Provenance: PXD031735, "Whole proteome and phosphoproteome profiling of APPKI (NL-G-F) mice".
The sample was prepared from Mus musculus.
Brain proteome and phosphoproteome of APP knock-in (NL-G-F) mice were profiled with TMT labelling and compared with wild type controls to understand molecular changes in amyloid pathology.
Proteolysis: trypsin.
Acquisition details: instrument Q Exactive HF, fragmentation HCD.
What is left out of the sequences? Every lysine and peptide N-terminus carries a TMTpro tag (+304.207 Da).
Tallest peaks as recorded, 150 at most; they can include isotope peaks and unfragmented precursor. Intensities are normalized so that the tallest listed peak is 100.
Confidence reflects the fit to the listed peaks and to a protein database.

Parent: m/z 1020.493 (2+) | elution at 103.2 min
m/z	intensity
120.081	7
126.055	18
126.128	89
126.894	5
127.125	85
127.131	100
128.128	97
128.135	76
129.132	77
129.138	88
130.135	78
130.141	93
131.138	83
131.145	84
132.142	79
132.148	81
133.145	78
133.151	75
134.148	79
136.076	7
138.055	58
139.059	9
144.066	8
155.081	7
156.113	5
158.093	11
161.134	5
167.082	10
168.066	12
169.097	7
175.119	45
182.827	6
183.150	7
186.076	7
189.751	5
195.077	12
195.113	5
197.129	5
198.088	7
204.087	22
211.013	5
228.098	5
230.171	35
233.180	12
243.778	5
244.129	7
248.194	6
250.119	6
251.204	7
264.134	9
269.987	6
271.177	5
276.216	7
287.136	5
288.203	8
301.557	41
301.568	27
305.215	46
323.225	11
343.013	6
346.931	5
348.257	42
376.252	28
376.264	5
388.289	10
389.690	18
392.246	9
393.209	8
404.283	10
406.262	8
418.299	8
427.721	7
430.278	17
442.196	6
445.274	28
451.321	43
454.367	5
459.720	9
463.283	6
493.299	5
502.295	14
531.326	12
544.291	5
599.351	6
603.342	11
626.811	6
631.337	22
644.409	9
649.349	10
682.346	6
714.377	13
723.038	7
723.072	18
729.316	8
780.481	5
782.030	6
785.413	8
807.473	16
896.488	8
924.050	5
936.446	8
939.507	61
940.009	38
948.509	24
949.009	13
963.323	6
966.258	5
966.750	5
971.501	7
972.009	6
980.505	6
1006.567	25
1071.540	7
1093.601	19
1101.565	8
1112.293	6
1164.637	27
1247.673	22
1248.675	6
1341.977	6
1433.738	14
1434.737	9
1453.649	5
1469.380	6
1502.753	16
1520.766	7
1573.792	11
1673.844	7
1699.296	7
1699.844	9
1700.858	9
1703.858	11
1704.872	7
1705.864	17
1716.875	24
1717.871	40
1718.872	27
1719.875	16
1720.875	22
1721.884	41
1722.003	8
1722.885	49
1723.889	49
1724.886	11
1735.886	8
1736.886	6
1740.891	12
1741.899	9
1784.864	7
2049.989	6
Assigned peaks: reporter ion = 126.128; reporter ion = 127.125; reporter ion = 127.131; reporter ion = 128.128; reporter ion = 128.135; reporter ion = 129.132; reporter ion = 129.138; reporter ion = 130.135; reporter ion = 130.141; reporter ion = 131.138; reporter ion = 131.145; reporter ion = 132.142; reporter ion = 132.148; reporter ion = 133.145; reporter ion = 133.151; reporter ion = 134.148; Y immonium = 136.076; y1-NH3 = 158.093; y1 = 175.119; TAA internal = 244.129; y2-NH3 = 271.177; SAQ internal = 287.136; y2 = 288.203; tag ion = 305.215; a1 = 348.257; b1 = 376.252; y4 = 430.278; b2-H3PO4 = 445.274; b3-H3PO4 = 502.295; y5 = 531.326; b4-H3PO4 = 631.337; y6 = 644.409; b4 = 729.316; y7 = 807.473; b7-H3PO4 = 936.446; p-H3PO4++ = 971.501; p-H3PO4++ iso1 = 972.009; y9 = 1006.567; y10 = 1093.601; y11 = 1164.637; y12-CH4SO = 1247.673; y12-CH4SO iso1 = 1248.675; y14-CH4SO = 1433.738; y14-CH4SO iso1 = 1434.737
Peptide candidates:
1. AS[+79.9663]GEM[+15.9949]ASAQYITAALR	0.99
Calculated mass: 2038.9719 Da
Intensity explained: 58%
Bond coverage: 11 of 15
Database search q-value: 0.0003
Organism: Mus musculus
Residues the ladder does not order: S2-E4, A8-Q9